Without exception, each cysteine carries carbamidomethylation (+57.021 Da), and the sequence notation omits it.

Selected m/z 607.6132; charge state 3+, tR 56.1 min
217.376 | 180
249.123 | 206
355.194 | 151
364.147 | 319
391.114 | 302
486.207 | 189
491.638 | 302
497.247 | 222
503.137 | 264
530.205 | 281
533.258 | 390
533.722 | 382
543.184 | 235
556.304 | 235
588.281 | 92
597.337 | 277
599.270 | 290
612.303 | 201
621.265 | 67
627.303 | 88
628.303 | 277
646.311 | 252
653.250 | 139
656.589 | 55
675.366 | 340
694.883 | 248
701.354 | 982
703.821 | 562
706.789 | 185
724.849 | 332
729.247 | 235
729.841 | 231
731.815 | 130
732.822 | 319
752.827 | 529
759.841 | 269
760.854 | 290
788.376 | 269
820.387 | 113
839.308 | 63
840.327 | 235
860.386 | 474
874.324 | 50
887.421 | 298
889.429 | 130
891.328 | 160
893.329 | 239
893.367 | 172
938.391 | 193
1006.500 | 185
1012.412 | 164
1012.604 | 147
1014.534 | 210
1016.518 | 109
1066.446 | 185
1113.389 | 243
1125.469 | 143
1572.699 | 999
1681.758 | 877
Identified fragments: b2 at 249.123, b3 at 364.147, y9²⁺ at 533.258, y11²⁺ at 627.303, y15²⁺ at 860.386, y14 at 1572.699
Plausible peptides: {"TFDFGSTYHNSFNGVK": 0.90}
Elemental formula: C83H113N21O26
Theoretical neutral mass: 1819.8166 Da
Share of listed intensity explained: 16%
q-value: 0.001
Protein's organism: Flavobacterium johnsoniae
Order not fixed by the main ion series: F4-G5, S6-T7, Y8-K16

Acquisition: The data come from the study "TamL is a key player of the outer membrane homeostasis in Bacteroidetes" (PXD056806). The sample comes from Flavobacterium johnsoniae. Sample conditions: medium: CYE medium. The peptides come from proteins digested with trypsin. What were the spectra measured on? timsTOF Pro.